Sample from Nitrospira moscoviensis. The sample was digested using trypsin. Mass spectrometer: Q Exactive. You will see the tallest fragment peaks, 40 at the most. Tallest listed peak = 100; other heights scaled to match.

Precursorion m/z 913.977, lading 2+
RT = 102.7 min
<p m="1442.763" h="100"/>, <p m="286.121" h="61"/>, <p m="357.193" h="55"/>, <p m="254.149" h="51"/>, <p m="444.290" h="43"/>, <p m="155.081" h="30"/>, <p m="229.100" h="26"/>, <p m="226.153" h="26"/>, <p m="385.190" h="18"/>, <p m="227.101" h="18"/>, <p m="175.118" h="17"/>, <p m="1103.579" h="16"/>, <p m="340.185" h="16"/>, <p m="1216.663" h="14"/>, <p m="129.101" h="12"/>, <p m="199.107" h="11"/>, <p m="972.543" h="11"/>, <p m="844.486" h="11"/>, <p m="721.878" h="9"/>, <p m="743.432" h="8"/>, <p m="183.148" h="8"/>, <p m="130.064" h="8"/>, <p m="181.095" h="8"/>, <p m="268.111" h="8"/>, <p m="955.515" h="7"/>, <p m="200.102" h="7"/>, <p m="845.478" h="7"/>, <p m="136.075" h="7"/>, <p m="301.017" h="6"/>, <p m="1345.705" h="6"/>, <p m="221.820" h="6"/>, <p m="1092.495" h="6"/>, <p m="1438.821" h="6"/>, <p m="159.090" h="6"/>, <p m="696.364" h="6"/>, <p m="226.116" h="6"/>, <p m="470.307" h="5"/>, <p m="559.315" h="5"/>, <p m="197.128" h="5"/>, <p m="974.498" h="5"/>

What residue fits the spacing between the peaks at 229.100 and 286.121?
They sit 57.021 apart, and that matches glycine (G) (residue mass 57.021).

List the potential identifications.
MPGVPELMQTALDLGVR
Chance of being right: 99%

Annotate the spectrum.
155.081 = int PG, 175.118 = y1, 197.128 = int VP, 199.107 = int PE-CO, 227.101 = int PE, 229.100 = b2, 254.149 = int PGV, 268.111 = b3-H2O, 286.121 = b3, 340.185 = int PEL, 357.193 = a4, 385.190 = b4, 444.290 = y4, 559.315 = y5, 721.878 = y13^2, 743.432 = y7, 844.486 = y8, 955.515 = y9-NH3, 972.543 = y9, 1103.579 = y10, 1216.663 = y11, 1345.705 = y12, 1442.763 = y13

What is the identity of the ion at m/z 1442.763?
Ion: y13. m/z: 1442.763. Corresponds to the last 13 residues (PELMQTALDLGVR), charge 1+.

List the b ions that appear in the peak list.
b2, b3 and b4.